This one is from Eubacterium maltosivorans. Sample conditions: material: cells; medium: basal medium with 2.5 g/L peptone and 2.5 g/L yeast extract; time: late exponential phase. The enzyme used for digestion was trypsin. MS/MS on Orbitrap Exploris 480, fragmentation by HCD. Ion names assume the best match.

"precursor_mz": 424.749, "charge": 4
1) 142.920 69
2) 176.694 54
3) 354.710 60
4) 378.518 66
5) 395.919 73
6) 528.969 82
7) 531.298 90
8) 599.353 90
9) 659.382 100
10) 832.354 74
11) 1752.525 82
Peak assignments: y5 (659.382), b5 (599.353), y4 (531.298)
First choice: LLRTDPELVKENIR
Reliability: 60%